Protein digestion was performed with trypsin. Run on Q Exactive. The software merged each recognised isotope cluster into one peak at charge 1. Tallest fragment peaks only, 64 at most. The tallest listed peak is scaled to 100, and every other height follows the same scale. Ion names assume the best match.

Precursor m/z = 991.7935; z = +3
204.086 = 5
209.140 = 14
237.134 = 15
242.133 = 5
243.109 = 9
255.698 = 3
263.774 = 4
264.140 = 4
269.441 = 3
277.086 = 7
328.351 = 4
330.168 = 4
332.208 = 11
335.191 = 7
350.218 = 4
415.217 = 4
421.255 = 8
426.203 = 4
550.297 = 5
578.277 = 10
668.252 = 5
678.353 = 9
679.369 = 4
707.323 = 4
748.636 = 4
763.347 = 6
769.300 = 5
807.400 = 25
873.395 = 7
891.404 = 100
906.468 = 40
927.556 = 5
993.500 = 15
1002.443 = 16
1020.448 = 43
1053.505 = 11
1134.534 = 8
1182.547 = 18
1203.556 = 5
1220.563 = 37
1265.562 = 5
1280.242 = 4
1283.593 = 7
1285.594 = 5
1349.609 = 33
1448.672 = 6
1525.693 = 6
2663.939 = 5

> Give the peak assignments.
209.140 a2, 237.134 b2, 243.109 internal NQ, 277.086 internal M(+15.99)E, 330.168 internal ESI, 332.208 b3-H2O, 335.191 y3, 350.218 b3, 421.255 b4, 550.297 b5, 578.277 y5, 678.353 b6, 707.323 y6, 763.347 b13(2+), 807.400 b7, 873.395 y8-H2O, 891.404 y8, 906.468 b8, 1002.443 y9-H2O, 1020.448 y9, 1053.505 b9, 1182.547 b10, 1220.563 y11, 1283.593 b11, 1349.609 y12, 1448.672 y13, 1525.693 b13

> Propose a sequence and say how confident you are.
HVIAEQEVM(+15.99)ETNQVESIEPSENETSK (0.99)

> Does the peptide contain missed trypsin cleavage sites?
Zero missed sites.

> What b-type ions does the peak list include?
b2, b3, b4, b5, b6, b7, b8, b9, b10, b11 and b13.

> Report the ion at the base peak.
mz=891.404; ion=y8; description=the last 8 residues (PSENETSK), charge 1+